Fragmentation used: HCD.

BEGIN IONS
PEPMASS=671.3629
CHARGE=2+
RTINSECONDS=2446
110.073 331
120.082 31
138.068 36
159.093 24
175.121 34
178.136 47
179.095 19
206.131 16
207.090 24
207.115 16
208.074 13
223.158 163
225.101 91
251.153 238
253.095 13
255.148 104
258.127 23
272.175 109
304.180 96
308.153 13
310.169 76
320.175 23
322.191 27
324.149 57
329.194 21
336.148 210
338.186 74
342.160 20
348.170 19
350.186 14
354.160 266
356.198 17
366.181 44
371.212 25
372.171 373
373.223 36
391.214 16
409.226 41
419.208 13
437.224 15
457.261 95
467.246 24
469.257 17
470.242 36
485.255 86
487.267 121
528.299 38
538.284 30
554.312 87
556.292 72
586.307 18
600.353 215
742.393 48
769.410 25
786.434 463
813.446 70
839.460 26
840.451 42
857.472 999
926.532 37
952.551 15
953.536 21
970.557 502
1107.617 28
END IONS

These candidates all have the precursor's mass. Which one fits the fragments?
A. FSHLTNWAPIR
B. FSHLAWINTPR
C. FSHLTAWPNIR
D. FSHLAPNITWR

B, FSHLAWINTPR. Matched fragment ions of the b and y series: 8 for A, 13 for B, 8 for C and 9 for D.

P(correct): 99%
Fragment ions: 175.12: y_1, 272.18: y_2, 373.22: y_3, 487.27: y_4, 600.35: y_5, 786.43: y_6, 857.47: y_7, 970.56: y_8, 1107.62: y_9, 554.31: y_9++, 372.17: b_3, 485.26: b_4, 556.29: b_5, 255.15: y_2-NH3, 356.20: y_3-NH3, 469.26: y_4-H2O, 470.24: y_4-NH3, 769.41: y_6-NH3, 839.46: y_7-H2O, 840.45: y_7-NH3, 952.55: y_8-H2O, 953.54: y_8-NH3, 354.16: b_3-H2O, 467.25: b_4-H2O, 538.28: b_5-H2O, 207.12: a_2, 457.26: a_4, 528.30: a_5, 207.09: int SH-H2O, 223.16: int HL-CO, 225.10: int SH, 251.15: int HL, 258.13: int AW, 320.18: int SHL-H2O, 322.19: int HLA, 338.19: int SHL, 371.21: int LAW, 409.23: int SHLA, 110.07: immonium H, 120.08: immonium F, 159.09: immonium W